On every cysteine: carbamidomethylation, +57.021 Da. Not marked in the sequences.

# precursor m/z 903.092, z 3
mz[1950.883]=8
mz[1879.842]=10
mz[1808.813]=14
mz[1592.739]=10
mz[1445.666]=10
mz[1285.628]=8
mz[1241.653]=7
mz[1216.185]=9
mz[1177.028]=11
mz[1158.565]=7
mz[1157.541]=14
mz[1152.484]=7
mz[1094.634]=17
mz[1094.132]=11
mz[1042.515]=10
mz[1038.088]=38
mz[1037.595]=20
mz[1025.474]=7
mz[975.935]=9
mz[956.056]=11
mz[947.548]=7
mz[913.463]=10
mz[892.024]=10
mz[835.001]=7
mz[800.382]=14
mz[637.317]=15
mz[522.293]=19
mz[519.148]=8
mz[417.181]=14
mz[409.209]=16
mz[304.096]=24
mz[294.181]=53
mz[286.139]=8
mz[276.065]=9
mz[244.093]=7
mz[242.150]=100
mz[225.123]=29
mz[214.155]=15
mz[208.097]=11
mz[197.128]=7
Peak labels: y2 = 294.181, y3 = 409.209, y4 = 522.293, y5 = 637.317, y6 = 800.382, y7 = 913.463, y8 = 1042.515, y9 = 1157.541, y10 = 1285.628, y11 = 1445.666, y12 = 1592.739, y14 = 1808.813, y15 = 1879.842, y16 = 1950.883, y16(2+) = 975.935, y17(2+) = 1025.474, y20(2+) = 1177.028, b2 = 242.150, b2-NH3 = 225.123, a2 = 214.155, int(DVA) = 286.139, int(GMD) = 304.096, int(IGMD) = 417.181
Best candidate: IQIGMDVAASEFCKDELYDLDFK, 99%
Mods: only the fixed ones | Molecular formula: C120H183N27O40S2 | Intensity explained: 69% | Cleavages seen: 17 of 22 | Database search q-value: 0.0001 | Protein match: Enolase (DPMN_159151, A0A9D4IQG2) | Organism: Dreissena polymorpha | Order not fixed by the main ion series: I1-Q2, G4-D6, S10-E11, F22-K23

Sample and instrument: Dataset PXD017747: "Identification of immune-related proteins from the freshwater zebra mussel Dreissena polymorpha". The sample analysed here came from Dreissena polymorpha. The protease used was trypsin. The measurements were made on Q Exactive HF.